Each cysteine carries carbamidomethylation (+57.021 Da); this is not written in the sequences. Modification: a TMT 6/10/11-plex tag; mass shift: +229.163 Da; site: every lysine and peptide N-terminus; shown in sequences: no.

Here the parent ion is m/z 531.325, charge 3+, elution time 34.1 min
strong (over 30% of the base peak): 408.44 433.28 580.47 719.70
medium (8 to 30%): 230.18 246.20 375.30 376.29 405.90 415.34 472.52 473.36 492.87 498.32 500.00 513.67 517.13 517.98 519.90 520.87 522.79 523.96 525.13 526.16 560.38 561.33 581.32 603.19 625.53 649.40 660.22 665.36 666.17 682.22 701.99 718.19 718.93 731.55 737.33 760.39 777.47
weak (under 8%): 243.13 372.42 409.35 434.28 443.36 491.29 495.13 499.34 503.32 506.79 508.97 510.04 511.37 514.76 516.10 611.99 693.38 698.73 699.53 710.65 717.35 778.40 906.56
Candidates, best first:
1. LKDQTDGK | 0.99
PTMs: only the fixed ones
Elemental formula: C61[13C]12H125N14[15N]3O21
Monoisotopic mass: 1590.9550 Da
Intensity explained: 34%
Bonds covered: 6 of 7
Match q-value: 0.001
Protein match: Monofunctional C1-tetrahydrofolate synthase, mitochondrial (Mthfd1l, Q3V3R1)
Position in protein: 405-412
Species: Mus musculus
Order not shown by the fragments: K2-D3
Marked peaks: 376.29 is y1, 408.44 is b3++, 415.34 is y2-H2O, 433.28 is y2, 434.28 is y2 iso1, 472.52 is b4++, 522.79 is b5++, 580.47 is b6++, 625.53 is y7++, 649.40 is y4, 777.47 is y5, 778.40 is y5 iso1

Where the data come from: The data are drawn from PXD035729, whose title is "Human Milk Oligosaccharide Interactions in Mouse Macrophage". Source species: Mus musculus. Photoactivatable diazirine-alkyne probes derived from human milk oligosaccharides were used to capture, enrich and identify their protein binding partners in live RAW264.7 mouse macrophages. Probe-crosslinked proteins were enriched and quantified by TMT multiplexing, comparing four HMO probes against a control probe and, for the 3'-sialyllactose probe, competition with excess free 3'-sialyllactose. Sample conditions: strain: RAW 264.7; material: macrophage cells; extract: streptavidin enrichment of probe-crosslinked proteins. Peptides were generated by digestion with trypsin. Fragmentation used: CID. Fragment m/z values are accurate only to about 0.5.